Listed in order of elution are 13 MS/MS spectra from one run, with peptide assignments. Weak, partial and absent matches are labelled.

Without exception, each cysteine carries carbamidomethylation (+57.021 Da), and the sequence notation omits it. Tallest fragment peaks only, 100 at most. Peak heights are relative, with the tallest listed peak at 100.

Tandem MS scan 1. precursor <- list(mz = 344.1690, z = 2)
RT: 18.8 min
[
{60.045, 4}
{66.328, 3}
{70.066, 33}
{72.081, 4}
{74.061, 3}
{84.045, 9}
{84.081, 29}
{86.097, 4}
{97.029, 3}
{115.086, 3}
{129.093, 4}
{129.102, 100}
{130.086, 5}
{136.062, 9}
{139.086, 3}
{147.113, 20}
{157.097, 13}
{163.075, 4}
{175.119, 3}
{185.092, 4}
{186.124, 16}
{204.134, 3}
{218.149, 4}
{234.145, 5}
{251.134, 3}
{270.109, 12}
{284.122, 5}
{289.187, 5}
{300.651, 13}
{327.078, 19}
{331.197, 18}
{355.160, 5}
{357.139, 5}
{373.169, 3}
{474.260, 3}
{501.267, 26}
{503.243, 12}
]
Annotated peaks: nothing assigned
Suggested sequence: unidentified

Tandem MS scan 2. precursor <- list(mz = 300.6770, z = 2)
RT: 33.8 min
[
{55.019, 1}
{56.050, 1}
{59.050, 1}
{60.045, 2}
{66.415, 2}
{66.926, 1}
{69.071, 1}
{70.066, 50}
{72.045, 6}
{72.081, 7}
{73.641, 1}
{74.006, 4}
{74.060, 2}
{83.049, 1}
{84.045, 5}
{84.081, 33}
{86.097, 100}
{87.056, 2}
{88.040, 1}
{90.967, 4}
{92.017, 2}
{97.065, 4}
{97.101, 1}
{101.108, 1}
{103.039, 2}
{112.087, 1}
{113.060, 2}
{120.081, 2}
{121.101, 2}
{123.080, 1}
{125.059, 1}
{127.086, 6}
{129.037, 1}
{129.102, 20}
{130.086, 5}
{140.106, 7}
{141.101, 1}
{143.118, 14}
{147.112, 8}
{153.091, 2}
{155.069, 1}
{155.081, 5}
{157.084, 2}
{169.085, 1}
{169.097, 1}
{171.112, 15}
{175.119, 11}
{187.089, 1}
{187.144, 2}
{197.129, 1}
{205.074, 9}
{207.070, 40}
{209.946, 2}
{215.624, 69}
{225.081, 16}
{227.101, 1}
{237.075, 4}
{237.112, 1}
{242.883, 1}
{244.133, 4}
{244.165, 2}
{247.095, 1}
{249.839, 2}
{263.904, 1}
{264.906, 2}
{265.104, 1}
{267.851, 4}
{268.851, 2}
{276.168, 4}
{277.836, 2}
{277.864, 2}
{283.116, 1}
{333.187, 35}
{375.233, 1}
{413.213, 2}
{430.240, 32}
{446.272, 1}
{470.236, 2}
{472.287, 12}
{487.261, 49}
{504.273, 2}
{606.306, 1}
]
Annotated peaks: nothing assigned
Suggested sequence: not identified

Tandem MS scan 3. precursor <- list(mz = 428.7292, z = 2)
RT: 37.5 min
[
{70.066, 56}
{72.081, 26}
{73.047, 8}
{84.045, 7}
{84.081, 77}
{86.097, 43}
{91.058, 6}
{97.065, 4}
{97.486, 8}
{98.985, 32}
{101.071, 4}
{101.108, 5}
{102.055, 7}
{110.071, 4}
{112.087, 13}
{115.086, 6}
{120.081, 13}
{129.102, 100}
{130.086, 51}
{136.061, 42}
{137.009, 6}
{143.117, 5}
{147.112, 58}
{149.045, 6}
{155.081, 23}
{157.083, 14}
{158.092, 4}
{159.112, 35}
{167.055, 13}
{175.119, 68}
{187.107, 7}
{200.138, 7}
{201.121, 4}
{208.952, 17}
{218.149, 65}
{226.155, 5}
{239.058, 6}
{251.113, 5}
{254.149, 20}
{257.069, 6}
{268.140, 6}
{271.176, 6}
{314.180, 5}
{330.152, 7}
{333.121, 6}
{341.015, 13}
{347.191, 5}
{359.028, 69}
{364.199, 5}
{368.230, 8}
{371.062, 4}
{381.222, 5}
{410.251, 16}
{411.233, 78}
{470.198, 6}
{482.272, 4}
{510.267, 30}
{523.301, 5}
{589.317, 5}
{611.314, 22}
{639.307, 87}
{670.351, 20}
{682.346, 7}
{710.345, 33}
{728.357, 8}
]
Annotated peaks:
  84.045 a1
  84.081 Imm-K-NH3
  86.097 Imm-L/I
  101.071 Imm-Q
  101.108 Imm-K
  102.055 Imm-E
  112.087 Imm-R-NH3
  129.102 y1-H2O
  130.086 y1-NH3
  147.112 y1
  200.138 y2-H2O
  201.121 y2-NH3
  218.149 y2
  251.113 b2-NH3
  268.140 b2
  347.191 y3
  364.199 b3-NH3
  381.222 b3
  482.272 a4
  510.267 b4
  589.317 y5
  611.314 a5
  639.307 b5
  682.346 a6
  710.345 b6
Suggested sequence: [-17.0265]-QRLEEAK - fair

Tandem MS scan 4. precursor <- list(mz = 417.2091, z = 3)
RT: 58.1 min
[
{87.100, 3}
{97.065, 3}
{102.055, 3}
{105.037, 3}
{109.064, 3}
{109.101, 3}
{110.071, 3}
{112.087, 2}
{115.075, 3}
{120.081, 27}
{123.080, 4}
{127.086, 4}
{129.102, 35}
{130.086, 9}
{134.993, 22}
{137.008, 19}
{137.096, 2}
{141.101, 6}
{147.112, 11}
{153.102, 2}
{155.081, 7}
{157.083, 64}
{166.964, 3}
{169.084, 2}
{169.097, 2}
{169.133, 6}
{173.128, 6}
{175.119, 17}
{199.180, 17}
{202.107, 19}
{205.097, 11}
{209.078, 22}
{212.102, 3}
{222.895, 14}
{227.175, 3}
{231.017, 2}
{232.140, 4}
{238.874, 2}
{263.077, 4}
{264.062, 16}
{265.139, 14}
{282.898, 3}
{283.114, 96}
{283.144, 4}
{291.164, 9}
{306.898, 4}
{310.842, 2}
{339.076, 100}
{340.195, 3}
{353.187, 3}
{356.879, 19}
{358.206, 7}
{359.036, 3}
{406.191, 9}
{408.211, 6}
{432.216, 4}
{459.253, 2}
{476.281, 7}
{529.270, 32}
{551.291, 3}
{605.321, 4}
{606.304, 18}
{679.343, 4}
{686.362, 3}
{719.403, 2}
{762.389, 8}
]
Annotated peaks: nothing assigned
Suggested sequence: unassigned

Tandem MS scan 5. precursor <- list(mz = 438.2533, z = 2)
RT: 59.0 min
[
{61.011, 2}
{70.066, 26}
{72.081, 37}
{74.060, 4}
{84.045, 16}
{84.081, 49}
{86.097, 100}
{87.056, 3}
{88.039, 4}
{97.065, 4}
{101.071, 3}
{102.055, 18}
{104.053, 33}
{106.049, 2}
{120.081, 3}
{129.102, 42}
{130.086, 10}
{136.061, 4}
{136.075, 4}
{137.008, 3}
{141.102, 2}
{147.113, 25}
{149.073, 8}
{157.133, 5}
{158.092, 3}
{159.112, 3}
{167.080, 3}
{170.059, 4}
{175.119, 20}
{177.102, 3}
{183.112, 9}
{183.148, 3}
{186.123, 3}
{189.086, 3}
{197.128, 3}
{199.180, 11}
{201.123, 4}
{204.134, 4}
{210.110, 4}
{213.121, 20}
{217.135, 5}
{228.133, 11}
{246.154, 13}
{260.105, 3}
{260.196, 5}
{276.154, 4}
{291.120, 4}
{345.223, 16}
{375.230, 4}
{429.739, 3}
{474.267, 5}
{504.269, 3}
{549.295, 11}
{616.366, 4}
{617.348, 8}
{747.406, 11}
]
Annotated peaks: nothing assigned
Suggested sequence: unassigned

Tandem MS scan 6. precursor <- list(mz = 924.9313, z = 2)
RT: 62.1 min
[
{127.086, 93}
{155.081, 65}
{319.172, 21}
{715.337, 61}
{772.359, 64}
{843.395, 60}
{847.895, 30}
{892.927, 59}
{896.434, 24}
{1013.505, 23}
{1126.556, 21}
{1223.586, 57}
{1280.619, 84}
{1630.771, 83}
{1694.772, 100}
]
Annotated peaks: nothing assigned
Suggested sequence: unassigned

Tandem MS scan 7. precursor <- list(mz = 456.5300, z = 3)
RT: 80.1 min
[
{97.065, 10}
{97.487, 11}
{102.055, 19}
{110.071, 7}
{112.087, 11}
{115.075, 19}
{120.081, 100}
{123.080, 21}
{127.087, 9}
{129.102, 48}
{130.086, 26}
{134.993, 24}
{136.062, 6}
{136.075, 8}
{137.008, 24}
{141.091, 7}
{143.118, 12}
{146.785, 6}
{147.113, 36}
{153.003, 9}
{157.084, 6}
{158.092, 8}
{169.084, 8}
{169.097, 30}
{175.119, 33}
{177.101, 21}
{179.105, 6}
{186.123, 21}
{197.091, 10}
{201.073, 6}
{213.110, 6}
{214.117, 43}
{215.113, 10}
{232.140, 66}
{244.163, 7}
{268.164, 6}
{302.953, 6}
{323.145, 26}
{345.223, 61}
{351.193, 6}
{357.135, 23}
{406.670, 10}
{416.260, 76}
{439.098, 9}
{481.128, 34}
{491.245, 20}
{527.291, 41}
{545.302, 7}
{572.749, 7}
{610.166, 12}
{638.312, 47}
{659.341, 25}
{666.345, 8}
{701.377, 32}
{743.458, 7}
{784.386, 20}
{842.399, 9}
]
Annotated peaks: nothing assigned
Suggested sequence: unassigned

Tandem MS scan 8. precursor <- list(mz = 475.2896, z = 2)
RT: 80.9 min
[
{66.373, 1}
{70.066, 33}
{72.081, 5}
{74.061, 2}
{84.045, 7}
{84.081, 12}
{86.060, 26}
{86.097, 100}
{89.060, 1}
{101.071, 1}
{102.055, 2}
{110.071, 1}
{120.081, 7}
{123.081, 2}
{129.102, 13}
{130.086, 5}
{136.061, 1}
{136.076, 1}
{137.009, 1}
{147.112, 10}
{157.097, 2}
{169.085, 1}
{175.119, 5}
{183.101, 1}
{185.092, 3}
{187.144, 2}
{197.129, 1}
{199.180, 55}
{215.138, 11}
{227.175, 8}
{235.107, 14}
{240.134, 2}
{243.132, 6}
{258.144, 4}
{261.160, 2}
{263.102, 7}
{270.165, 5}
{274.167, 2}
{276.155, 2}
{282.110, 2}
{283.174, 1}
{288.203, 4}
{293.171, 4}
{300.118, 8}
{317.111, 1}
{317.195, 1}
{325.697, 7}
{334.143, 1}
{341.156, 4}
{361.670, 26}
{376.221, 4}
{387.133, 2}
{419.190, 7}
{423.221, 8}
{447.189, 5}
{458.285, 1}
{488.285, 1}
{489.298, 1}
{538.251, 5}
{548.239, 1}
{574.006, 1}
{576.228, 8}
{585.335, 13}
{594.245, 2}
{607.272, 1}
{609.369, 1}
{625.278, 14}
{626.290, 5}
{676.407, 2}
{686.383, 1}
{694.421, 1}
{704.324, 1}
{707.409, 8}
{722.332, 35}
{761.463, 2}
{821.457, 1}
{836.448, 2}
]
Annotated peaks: nothing assigned
Suggested sequence: no reliable match

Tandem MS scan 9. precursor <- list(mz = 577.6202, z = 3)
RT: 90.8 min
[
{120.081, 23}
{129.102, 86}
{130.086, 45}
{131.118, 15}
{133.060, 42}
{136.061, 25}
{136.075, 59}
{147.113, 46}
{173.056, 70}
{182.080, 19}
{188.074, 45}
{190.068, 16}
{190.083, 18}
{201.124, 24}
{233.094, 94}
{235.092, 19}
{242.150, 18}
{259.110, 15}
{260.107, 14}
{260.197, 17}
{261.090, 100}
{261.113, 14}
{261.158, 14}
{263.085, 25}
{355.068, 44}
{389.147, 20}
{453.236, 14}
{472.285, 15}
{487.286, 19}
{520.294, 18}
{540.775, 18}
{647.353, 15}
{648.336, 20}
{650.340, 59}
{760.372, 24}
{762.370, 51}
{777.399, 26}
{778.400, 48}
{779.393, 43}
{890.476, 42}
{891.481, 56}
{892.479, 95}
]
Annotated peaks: nothing assigned
Suggested sequence: no confident match

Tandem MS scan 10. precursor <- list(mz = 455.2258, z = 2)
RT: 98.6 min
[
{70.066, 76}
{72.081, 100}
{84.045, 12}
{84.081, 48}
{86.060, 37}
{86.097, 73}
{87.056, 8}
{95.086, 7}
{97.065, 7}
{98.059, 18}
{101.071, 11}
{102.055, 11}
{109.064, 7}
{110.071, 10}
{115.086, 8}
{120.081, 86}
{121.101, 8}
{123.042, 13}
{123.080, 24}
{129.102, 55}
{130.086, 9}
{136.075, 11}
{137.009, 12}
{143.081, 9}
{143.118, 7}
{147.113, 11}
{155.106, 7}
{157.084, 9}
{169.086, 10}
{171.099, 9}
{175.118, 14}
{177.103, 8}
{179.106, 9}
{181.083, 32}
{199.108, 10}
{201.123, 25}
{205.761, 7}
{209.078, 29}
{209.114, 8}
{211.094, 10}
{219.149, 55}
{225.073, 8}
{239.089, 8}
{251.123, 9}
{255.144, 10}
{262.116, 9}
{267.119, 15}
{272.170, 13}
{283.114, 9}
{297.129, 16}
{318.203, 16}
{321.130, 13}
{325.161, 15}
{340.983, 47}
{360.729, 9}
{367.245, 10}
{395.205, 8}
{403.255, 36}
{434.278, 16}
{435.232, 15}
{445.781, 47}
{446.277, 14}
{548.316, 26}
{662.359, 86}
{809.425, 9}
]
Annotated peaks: nothing assigned
Suggested sequence: unassigned

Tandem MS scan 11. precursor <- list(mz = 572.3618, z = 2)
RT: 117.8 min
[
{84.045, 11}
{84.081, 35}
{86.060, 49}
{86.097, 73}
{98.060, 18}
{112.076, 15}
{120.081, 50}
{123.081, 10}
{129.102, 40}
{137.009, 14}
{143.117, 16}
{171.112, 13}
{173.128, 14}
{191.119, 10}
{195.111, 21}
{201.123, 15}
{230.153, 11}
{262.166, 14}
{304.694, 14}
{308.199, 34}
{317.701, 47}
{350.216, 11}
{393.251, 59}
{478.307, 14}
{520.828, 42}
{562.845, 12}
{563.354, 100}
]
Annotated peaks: nothing assigned
Suggested sequence: unidentified

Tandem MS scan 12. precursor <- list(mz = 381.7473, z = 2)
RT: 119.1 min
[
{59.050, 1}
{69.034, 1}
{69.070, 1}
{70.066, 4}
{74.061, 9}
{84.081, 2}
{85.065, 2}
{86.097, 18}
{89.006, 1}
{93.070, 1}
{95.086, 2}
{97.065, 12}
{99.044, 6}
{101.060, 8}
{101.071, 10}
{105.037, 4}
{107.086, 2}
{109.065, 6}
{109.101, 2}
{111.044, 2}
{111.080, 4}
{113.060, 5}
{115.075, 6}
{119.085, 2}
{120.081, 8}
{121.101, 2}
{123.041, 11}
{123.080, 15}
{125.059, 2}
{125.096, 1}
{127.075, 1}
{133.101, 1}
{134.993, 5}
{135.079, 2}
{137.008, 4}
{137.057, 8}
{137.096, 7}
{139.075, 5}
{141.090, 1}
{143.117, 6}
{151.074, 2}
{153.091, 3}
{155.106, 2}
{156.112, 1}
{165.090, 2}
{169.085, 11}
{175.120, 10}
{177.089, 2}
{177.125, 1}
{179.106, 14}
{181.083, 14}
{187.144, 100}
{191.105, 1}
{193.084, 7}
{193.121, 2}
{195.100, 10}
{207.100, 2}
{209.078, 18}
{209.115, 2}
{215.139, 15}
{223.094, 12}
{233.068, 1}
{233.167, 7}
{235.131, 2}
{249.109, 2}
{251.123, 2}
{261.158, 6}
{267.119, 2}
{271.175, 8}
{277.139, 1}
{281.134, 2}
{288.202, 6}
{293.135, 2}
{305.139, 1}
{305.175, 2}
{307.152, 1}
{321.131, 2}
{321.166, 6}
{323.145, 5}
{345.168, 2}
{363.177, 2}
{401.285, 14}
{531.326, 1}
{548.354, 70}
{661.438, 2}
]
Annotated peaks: nothing assigned
Suggested sequence: no reliable match

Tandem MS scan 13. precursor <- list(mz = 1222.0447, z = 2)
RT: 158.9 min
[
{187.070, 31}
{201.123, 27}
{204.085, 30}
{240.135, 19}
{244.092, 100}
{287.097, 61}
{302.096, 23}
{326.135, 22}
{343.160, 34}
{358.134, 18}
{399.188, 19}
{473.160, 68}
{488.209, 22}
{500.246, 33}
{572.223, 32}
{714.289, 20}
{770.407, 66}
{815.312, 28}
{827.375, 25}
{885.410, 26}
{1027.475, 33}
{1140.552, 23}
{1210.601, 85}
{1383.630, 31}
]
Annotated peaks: nothing assigned
Suggested sequence: unknown

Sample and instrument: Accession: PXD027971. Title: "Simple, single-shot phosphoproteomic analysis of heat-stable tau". Species listed for the study: Macaca mulatta and Rattus norvegicus. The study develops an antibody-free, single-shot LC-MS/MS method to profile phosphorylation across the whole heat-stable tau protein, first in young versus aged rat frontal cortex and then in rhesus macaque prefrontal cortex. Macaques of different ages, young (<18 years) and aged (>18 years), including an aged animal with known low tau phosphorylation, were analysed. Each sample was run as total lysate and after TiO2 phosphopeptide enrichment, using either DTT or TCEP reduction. Experimental condition: material: dorsolateral prefrontal cortex; time: 7 years of age; age group: young; extract: heat-stable fraction, total lysate (unenriched). Enzymatic digestion was performed using trypsin. Note that the instrument was Q Exactive.